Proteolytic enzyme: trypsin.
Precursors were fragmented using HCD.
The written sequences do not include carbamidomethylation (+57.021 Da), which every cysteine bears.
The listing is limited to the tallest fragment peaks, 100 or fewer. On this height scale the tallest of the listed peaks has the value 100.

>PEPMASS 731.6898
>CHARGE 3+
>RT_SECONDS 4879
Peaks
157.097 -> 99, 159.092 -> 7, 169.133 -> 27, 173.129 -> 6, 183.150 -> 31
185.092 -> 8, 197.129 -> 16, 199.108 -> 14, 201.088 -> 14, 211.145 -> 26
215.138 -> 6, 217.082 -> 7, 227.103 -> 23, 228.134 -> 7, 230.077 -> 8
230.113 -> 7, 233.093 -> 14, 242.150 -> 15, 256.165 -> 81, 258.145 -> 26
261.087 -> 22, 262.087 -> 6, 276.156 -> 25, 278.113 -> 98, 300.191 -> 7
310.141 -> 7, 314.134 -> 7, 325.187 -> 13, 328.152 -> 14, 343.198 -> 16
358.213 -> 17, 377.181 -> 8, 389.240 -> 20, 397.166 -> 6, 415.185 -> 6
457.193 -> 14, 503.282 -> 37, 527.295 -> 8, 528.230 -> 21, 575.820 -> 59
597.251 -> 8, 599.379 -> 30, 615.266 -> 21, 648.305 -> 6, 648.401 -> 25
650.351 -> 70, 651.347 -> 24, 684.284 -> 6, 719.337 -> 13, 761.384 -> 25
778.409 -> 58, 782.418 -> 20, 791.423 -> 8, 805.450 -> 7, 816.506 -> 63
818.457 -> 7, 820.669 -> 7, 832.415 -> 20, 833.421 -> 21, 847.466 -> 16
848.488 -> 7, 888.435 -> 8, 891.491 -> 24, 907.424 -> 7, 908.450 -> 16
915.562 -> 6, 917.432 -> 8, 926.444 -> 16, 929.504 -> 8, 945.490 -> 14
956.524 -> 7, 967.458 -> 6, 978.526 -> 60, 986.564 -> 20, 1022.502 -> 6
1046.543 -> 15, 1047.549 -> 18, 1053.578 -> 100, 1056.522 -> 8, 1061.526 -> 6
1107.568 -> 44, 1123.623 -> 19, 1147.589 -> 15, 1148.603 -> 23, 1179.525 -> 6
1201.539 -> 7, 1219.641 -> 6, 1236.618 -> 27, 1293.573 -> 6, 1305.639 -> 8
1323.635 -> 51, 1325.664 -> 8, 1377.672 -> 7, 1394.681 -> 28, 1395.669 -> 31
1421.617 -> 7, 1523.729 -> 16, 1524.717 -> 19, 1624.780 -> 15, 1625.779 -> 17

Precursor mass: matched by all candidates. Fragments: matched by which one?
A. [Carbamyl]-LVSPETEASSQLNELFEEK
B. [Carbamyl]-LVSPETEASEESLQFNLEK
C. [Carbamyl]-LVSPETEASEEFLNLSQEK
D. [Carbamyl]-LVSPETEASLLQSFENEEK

Select B ([Carbamyl]-LVSPETEASEESLQFNLEK).

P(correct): 99%
Peak identities: y2 (276.156), y3 (389.240), y4 (503.282), y5 (650.351), y6 (778.409), y7 (891.491), y8 (978.526), y9 (1107.568), y10 (1236.618), y11 (1323.635), y12 (1394.681), y13 (1523.729), y14 (1624.780), b1 (157.097), b2 (256.165), b3 (343.198), y2-18 (258.145), y6-17 (761.384), y11-18 (1305.639), y16-17^2+ (917.432), b3-18 (325.187), internal-PET-18 (310.141), internal-SPE (314.134), internal-PET (328.152), internal-SPET (415.185), internal-PETE (457.193), internal-PETEA (528.230), internal-PETEAS (615.266), y14 isotope (1625.779)